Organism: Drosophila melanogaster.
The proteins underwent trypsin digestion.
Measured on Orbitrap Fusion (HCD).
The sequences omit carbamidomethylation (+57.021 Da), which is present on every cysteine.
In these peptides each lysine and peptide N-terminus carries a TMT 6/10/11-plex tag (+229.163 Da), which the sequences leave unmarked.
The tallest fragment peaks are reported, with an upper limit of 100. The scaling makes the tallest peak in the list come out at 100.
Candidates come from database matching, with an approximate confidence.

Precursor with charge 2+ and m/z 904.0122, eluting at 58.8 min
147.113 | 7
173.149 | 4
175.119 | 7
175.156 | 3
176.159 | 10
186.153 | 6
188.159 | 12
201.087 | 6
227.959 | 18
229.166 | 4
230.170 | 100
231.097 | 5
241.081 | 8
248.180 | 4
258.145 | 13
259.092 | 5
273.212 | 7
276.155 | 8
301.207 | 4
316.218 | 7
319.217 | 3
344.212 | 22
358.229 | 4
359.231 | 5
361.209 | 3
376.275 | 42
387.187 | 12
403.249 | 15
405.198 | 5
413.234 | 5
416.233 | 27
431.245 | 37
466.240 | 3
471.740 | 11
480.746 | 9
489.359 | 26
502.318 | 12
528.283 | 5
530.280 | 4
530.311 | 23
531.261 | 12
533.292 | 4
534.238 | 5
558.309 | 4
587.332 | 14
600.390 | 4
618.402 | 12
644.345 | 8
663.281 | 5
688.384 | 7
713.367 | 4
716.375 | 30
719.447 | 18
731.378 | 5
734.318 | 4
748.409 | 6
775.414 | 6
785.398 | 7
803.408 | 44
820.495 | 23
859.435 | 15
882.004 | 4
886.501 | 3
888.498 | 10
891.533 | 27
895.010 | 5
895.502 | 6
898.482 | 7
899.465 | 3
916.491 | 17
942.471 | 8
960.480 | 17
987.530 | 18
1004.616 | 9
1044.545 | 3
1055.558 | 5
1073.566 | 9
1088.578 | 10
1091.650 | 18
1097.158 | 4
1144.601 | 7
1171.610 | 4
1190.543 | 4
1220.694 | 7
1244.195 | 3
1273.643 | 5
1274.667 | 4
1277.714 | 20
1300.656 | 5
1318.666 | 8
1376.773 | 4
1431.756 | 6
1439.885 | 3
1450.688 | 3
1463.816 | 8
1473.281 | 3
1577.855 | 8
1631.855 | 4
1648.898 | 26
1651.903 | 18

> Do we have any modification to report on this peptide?
No, none to report.

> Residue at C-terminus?
K, lysine.

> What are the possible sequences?
NSVGESIATTELK
Estimated confidence: secure, 99%

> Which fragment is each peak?
230.17	tag ion
231.10	int(TE)
316.22	a1
344.21	b1
376.28	y1
387.19	int(GESI)
403.25	a2
413.23	b2-H2O
431.25	b2
489.36	y2
502.32	a3
530.31	b3
587.33	b4
600.39	y3-H2O
618.40	y3
688.38	a5
716.38	b5
719.45	y4
775.41	a6
785.40	b6-H2O
803.41	b6
820.50	y5
888.50	a7
891.53	y6
895.01	p-H2O²⁺
895.50	p-NH3²⁺
898.48	b7-H2O
899.47	b7-NH3
916.49	b7
987.53	b8
1004.62	y7
1088.58	b9
1091.65	y8
1171.61	b10-H2O
1220.69	y9
1277.71	y10
1300.66	b11-H2O
1318.67	b11
1376.77	y11
1431.76	b12
1463.82	y12